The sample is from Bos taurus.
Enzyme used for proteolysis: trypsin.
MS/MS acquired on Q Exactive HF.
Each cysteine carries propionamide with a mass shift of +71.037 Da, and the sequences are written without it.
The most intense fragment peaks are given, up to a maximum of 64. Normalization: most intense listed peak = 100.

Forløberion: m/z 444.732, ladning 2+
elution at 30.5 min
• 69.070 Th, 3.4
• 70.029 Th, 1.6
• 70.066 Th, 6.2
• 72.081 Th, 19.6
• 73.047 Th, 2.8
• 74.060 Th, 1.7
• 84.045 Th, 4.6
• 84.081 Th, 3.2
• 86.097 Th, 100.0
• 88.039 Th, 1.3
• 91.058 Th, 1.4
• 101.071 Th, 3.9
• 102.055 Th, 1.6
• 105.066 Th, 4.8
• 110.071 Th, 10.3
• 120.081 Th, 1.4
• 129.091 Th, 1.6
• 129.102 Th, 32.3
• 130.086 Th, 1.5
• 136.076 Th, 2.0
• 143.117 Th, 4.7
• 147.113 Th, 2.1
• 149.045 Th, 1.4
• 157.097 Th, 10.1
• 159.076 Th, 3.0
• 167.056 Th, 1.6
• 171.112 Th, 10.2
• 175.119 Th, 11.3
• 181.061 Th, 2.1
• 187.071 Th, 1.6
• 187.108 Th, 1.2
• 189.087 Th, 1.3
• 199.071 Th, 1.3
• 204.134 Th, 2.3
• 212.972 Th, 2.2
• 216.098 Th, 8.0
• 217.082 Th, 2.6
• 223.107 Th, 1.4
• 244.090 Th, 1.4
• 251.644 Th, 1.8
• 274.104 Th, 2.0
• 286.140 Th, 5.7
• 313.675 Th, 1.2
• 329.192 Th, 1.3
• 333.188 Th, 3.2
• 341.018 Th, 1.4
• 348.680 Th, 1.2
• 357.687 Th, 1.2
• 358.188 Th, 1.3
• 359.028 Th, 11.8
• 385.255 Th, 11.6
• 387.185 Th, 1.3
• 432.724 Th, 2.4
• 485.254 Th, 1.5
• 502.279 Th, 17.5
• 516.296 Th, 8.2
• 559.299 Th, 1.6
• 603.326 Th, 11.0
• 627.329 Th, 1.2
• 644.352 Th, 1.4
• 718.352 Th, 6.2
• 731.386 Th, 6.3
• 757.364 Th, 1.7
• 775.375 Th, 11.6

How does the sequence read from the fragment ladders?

A precursor at m/z 444.732 with charge 2+ means a neutral mass of 887.449 Da.

From a start of water plus a proton (19.018), the y ions read from the C-terminal end:
y1 175.119: +156.101 = R
y 502.279: +327.160 = a gap (residues unknown)
y 603.326: +101.047 = T
y 718.352: +115.026 = D
y 775.375: +57.023 = G
Delta mass, final y ion to intact peptide (MH+): 113.08 = L/I

Stepping through the b ions from the N-terminus, beginning from a proton (1.007):
b2 171.112: +170.105 = a gap that could be A + V, or G + L/I
b3 286.140: +115.028 = D
b4 387.185: +101.045 = T

These singly charged ions give only part of the sequence: LGDT<327.160>R. Leu and Ile weigh the same, so both are written L.

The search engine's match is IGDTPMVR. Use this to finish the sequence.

327.160 Da is PMV, whose residues add up to 327.162.
Its calculated mass is 887.453 Da, and the precursor gives 887.449.

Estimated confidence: 90%
Explained peaks:
- y1, 175.12
- y4, 502.28
- y4++, 251.64
- y5, 603.33
- y6, 718.35
- y7, 775.38
- b2, 171.11
- b3, 286.14
- b4, 387.19
- y4-NH3, 485.25
- y7-H2O, 757.36
- a2, 143.12
- internal DT-CO, 189.09
- internal DT-H2O, 199.07
- internal DT, 217.08
- internal GDT, 274.10
- immonium P, 70.07
- immonium V, 72.08
- immonium T, 74.06
- immonium L/I, 86.10
- immonium D, 88.04
Likely also present: GVSQMPLR, 2+, precursor 444.24. Ions: b2 157.10, y3 385.26, y4 516.30, y5 644.35, y6 731.39